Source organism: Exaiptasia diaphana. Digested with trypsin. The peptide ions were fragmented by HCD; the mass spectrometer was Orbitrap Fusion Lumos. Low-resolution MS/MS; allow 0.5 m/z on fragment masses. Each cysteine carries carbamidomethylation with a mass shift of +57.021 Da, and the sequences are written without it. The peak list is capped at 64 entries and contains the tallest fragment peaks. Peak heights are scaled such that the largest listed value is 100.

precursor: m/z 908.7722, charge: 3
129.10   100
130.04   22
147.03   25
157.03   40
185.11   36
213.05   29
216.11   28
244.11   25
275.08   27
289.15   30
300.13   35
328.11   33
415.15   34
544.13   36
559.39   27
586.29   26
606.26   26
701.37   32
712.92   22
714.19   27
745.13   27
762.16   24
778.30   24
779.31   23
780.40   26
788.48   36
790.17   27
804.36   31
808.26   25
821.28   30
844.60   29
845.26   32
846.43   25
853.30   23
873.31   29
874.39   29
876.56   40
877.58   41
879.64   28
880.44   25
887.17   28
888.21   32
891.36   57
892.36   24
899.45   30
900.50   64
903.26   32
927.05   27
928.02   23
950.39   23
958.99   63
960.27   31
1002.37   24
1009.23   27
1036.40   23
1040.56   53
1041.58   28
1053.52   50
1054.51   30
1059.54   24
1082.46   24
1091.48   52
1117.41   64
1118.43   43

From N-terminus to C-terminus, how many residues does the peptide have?
A total of 23 residues.

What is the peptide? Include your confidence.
{"SPDDETYVEISKENPEIQDM[Oxidation]IKK": "secure, 99%"}

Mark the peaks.
147.03: y1, 275.08: y2, 778.30: y6, 891.36: y7, 559.39: y9++, 745.13: y12++, 788.48: y13++, 845.26: y14++, 958.99: y16++, 1040.56: y17++, 1091.48: y18++, 185.11: b2, 300.13: b3, 415.15: b4, 544.13: b5, 808.26: b7, 1036.40: b9, 804.36: b14++, 853.30: b15++, 129.10: y1-H2O, 790.17: b7-H2O, 157.03: a2, 892.36: y7 M+1

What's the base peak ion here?
At m/z 129.10: y1-H2O, corresponding to the last residue (K), charge 1+ after loss of water.

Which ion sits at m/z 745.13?
Peak at m/z 745.13, assigned y12++: the last 12 residues (KENPEIQDMIKK), charge 2+.

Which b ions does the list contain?
b2, b3, b4, b5, b7, b9, b14 and b15.

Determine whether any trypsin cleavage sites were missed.
After K12 and K22; 2 in total.